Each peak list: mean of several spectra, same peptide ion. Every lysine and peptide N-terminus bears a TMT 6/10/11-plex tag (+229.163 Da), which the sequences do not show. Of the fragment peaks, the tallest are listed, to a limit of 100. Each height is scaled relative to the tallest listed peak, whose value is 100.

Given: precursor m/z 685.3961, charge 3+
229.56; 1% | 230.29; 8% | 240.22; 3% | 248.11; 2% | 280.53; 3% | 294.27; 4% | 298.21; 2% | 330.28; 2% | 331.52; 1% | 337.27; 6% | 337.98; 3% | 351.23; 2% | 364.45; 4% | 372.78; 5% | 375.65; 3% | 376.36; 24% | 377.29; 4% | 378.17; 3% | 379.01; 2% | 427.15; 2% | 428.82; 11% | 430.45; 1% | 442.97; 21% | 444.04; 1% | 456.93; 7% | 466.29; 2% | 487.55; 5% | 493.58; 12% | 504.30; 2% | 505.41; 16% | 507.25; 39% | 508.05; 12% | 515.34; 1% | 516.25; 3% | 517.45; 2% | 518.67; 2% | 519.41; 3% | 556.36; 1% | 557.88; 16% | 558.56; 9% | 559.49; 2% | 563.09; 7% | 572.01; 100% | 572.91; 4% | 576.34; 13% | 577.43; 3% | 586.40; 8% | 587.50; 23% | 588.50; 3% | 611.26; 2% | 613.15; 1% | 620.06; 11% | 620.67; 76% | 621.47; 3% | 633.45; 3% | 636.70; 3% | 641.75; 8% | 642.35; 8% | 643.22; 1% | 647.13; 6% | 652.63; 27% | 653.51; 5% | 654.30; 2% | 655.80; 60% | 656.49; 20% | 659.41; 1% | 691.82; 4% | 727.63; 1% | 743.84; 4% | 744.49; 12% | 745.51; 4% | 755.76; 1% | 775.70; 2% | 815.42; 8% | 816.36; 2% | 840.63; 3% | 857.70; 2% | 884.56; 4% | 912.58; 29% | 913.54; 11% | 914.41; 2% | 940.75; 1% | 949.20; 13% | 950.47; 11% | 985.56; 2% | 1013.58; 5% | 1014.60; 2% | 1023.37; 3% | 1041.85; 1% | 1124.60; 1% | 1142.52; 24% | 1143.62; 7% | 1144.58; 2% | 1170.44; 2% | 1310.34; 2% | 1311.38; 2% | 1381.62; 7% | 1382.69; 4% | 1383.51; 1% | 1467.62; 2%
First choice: KPAEEEPAAPAEK
Est. probability: 0.99
Molecular formula: C83[13C]12H155N18[15N]3O28
Calculated mass: 2053.1664 Da
Bonds covered: 10 of 12
Order taken from the database: P2-E4
Peak assignments: {"294.27": "b1 2+", "337.27": "y4 2+", "372.78": "y5 2+", "376.36": "y1", "377.29": "y1 isotope", "442.97": "b4 2+", "456.93": "y7 2+", "505.41": "y2", "507.25": "b5 2+", "572.01": "b6 2+", "576.34": "y3", "577.43": "y3 isotope", "587.50": "b1", "588.50": "b1 isotope", "620.67": "b7 2+", "655.80": "b8 2+", "744.49": "y5", "745.51": "y5 isotope", "815.42": "y6", "816.36": "y6 isotope", "884.56": "b4", "912.58": "y7", "913.54": "y7 isotope", "1013.58": "b5", "1014.60": "b5 isotope"}

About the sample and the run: The sample comes from Zea mays. Fragmentation = CID. Fragments were measured at unit resolution, so match them within 0.5 m/z.